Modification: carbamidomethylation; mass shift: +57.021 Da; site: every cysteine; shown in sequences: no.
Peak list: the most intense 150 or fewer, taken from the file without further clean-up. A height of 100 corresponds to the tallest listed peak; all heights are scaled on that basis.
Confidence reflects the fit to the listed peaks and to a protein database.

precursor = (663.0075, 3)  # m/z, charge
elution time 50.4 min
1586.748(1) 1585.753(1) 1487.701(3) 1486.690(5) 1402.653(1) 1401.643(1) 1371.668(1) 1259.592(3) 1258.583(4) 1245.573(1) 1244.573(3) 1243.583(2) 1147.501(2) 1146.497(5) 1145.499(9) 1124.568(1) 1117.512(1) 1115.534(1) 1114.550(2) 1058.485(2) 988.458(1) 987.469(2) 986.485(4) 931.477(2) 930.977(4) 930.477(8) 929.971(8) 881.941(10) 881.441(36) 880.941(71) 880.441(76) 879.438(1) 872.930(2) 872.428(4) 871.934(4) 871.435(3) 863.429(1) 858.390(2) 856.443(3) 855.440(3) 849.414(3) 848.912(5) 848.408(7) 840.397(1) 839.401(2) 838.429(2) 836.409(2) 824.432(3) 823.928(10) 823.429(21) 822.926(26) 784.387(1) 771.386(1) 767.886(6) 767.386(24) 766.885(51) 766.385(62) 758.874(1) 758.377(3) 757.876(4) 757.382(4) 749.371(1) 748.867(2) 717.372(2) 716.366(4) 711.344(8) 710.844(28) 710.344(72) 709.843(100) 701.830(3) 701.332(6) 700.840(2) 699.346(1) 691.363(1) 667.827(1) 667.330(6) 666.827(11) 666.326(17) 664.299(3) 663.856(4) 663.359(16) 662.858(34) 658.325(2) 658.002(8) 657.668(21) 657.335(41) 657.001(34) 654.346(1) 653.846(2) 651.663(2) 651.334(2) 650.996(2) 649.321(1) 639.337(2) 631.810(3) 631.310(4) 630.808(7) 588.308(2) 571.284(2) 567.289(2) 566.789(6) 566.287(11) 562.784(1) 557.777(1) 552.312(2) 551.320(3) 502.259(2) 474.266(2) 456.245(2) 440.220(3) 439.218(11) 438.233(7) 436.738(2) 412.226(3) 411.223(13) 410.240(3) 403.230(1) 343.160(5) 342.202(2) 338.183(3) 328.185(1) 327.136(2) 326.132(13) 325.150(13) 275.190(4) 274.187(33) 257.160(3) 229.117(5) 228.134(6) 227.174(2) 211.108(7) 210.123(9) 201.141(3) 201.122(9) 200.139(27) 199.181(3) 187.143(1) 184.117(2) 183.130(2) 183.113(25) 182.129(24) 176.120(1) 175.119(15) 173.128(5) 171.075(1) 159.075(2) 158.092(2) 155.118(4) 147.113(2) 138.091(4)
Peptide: QVDLLSAEQMRQNAEVR
Chance of being right: 99%
Other possibilities: -
PTMs: none | Explained intensity: 85% | Bond coverage: 16 of 16 | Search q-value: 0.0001 | Protein: Keratin, type II cytoskeletal 1b (KRT77, Q7Z794) | Location: 225-241 | Measured neutral mass: 1986.001 Da
Ion assignments: 158.09 y1-NH3, 159.08 int. SA, 173.13 int. LS-CO, 175.12 y1, 176.12 y1 isotope, 183.11 int. LS-H2O, 184.12 int. LS-H2O isotope, 199.18 int. LL-CO, 200.14 a2, 201.12 int. LS, 201.14 a2 isotope, 210.12 b2-H2O, 211.11 b2-NH3, 227.17 int. LL, 228.13 b2, 229.12 int. DL, 257.16 y2-NH3, 274.19 y2, 275.19 y2 isotope, 325.15 b3-H2O, 326.13 b3-NH3, 327.14 b3-NH3 isotope, 328.19 int. VDL, 342.20 int. DLL, 343.16 b3, 403.23 y3, 436.74 y7 2+, 438.23 b4-H2O, 439.22 b4-NH3, 440.22 b4-NH3 isotope, 456.25 b4, 474.27 y4, 502.26 y8 2+, 551.32 b5-H2O, 557.78 y9-NH3 2+, 566.29 y9 2+, 566.79 y9 2+ isotope, 567.29 y9 2+ 2nd isotope, 571.28 y5-NH3, 588.31 y5, 630.81 y10 2+, 631.31 y10 2+ isotope, 631.81 y10 2+ 2nd isotope, 639.34 b6-NH3, 657.00 parent-H2O 3+, 657.34 parent-H2O 3+ isotope, 657.67 parent-H2O 3+ 2nd isotope, 658.00 parent-H2O 3+ 3rd isotope, 666.33 y11 2+, 666.83 y11 2+ isotope, 667.33 y11 2+ 2nd isotope, 667.83 y11 2+ 3rd isotope, 699.35 y6-NH3, 700.84 y12-H2O 2+, 701.33 y12-NH3 2+, 701.83 y12-NH3 2+ isotope, 709.84 y12 2+, 710.34 y12 2+ isotope, 710.84 y12 2+ 2nd isotope, 711.34 y12 2+ 3rd isotope, 716.37 y6, 717.37 y6 isotope, 748.87 b13-NH3 2+, 749.37 b13-NH3 2+ isotope, 757.88 y13-NH3 2+, 758.38 y13-NH3 2+ isotope, 758.87 y13-NH3 2+ 2nd isotope, 766.39 y13 2+, 766.89 y13 2+ isotope, 767.39 y13 2+ 2nd isotope, 767.89 y13 2+ 3rd isotope, 822.93 y14 2+, 823.43 y14 2+ isotope, 823.93 y14 2+ 2nd isotope, 824.43 y14 2+ 3rd isotope, 838.43 b8-H2O, 848.41 b15-H2O 2+, 848.91 b15-H2O 2+ isotope, 849.41 b15-H2O 2+ 2nd isotope, 855.44 y7-NH3, 856.44 y7-NH3 isotope, 871.44 y15-H2O 2+, 871.93 y15-NH3 2+, 872.43 y15-NH3 2+ isotope, 872.93 y15-NH3 2+ 2nd isotope, 880.44 y15 2+, 880.94 y15 2+ isotope, 881.44 y15 2+ 2nd isotope, 881.94 y15 2+ 3rd isotope, 929.97 y16 2+, 930.48 y16 2+ isotope, 930.98 y16 2+ 2nd isotope, 931.48 y16 2+ 3rd isotope, 986.49 y8-NH3, 1114.55 y9-NH3, 1115.53 b10, 1243.58 y10-NH3, 1401.64 y12-NH3, 1402.65 y12-NH3 isotope

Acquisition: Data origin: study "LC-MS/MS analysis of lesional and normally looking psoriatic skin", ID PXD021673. The sample under study is from Homo sapiens. The sample: material: healthy skin; clinical group: healthy volunteer. Digestion: trypsin. Spectra from Q Exactive, fragmentation method HCD.